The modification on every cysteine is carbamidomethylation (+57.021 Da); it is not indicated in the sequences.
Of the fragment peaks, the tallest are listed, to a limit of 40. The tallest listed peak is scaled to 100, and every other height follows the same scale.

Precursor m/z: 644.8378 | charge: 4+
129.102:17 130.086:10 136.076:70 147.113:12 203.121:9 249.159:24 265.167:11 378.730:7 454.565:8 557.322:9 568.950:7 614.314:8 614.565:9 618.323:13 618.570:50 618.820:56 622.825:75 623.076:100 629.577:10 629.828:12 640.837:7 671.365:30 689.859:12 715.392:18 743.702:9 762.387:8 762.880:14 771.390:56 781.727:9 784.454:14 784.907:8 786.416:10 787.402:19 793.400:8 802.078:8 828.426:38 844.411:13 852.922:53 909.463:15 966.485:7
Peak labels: 147.113: y1 +K, 793.400: y13(2+), 715.392: b6, 129.102: y1-H2O, 130.086: y1-NH3, 203.121: a2, 136.076: immonium Y
Best hit: MVRTINLYYNNRTVQAIVELK, carrying a calcium ion in place of two protons (+37.947 Da) at an undetermined site, probability 40%

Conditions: The peptides come from proteins digested with trypsin. The mass spectrometer used was Orbitrap Exploris 480, with HCD as the fragmentation method.